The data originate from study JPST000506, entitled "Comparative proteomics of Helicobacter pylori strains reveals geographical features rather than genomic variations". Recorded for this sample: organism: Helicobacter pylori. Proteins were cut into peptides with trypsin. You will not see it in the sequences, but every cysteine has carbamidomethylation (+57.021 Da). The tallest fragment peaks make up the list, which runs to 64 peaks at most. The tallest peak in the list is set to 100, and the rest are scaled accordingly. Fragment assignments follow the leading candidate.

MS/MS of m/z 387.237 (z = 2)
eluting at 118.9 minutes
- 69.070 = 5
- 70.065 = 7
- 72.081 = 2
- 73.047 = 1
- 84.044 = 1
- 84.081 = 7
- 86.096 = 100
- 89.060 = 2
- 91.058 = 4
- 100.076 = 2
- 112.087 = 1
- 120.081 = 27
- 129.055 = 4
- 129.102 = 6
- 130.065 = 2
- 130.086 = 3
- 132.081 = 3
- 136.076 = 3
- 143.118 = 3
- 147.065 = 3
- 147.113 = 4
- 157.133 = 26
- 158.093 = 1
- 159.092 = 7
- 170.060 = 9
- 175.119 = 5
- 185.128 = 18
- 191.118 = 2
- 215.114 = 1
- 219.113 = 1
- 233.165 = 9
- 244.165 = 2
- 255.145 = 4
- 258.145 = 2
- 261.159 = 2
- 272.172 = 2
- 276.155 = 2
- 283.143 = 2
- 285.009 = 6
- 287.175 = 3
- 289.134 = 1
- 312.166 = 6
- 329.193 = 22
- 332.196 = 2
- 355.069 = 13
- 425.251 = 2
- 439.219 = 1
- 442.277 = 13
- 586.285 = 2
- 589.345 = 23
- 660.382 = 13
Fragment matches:
175.119 → y1 +R
272.172 → y2 +P
329.193 → y3 +G
442.277 → y4 +I
589.345 → y5 +F
660.382 → y6 +A
185.128 → b2 +IA
332.196 → b3 +F
158.093 → y1-NH3
255.145 → y2-NH3
312.166 → y3-NH3
425.251 → y4-NH3
157.133 → a2
191.118 → AF-CO internal
219.113 → AF internal
233.165 → FI-CO internal
261.159 → FI internal
70.065 → imm. P
86.096 → imm. L/I
112.087 → imm. R-NH3
120.081 → imm. F
Proposed sequence: IAFIGPR
Posterior probability: 65%
Could also be: LAFIGPR (prob. 35%)
These differ only by I and L, which have the same mass.
Measured neutral mass: 772.459 Da